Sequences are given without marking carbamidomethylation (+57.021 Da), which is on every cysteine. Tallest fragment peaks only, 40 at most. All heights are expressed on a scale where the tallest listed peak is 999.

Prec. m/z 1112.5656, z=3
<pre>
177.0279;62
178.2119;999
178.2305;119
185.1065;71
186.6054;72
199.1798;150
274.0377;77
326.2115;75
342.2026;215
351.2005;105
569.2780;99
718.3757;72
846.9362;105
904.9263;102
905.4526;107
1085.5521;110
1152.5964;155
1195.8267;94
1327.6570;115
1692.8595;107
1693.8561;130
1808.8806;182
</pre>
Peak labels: 351.2005 y3+, 569.2780 y5+, 1152.5964 y9+, 1692.8595 y14+, 846.9362 y14++, 342.2026 b3+, 199.1798 a2+, 1693.8561 y14+ M+1
Shortlist:
* LIDLNNGEGQIFTIDGPLCLK(gg)NVQSMFGK: low

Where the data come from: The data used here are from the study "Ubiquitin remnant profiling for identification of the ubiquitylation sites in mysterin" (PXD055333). Origin (species): Homo sapiens. The sample was digested using trypsin. Instrument and fragmentation method: Orbitrap Fusion Lumos, HCD.